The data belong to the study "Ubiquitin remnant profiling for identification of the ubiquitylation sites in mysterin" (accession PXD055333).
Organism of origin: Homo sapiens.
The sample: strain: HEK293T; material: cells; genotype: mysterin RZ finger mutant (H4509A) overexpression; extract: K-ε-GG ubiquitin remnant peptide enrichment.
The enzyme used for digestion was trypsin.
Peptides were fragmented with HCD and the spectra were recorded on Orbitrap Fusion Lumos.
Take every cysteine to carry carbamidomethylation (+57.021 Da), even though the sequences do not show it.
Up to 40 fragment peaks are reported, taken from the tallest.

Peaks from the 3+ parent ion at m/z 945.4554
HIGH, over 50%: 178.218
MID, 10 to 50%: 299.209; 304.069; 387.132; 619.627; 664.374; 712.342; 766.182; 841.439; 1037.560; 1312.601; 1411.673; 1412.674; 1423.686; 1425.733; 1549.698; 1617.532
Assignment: DTSSEEVNLSHIVPCEPVPEEK(gg)PK
Conf.: tentative, 55%
Close rivals: other (tentative, 45%)
Explained peaks: 841.439 y6, 1037.560 y8, 1423.686 y11, 712.342 y11++, 1312.601 b12, 1411.673 b13, 387.132 PCE internal, 1412.674 b13 M+1